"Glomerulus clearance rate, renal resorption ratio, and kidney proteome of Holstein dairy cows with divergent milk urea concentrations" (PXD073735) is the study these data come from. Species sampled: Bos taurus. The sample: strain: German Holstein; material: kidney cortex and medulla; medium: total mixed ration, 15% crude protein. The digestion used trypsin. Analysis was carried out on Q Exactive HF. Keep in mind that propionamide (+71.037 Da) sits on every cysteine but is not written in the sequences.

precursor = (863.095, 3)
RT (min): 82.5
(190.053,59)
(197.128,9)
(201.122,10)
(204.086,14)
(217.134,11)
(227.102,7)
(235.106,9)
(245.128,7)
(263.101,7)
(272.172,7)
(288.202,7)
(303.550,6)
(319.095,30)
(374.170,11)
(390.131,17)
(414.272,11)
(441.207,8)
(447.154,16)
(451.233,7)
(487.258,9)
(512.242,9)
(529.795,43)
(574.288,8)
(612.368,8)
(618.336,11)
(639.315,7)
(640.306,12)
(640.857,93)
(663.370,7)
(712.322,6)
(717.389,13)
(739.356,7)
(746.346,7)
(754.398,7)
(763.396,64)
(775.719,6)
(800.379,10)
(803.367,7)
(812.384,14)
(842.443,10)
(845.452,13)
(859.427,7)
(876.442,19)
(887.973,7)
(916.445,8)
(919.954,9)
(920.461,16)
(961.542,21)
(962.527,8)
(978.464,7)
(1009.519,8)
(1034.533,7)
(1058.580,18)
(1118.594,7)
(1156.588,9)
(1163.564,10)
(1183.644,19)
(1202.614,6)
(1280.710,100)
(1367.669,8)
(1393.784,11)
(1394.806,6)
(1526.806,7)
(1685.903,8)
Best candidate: DFPFELSPEPPEGSPPGPWVLHR
Certainty: strong, 90%
Close rivals: none
Modifications: none; Elemental formula: C122H171N29O34; Matched intensity: 24%; Taxon: Bos taurus; Residues the ladder does not order: D1-F2, P3-L6, P8-E9, P10-S14, P16-R23
Fragment assignments: 235.106 = a(2) | 263.101 = b(2) | 374.170 = internal-PFE | 529.795 = y(9)++ | 754.398 = y(14)-H2O++ | 763.396 = y(14)++ | 775.719 = y(21)+++ | 876.442 = y(16)++ | 919.954 = y(17)++ | 920.461 = y(17)++ isotope | 961.542 = y(8) | 1058.580 = y(9)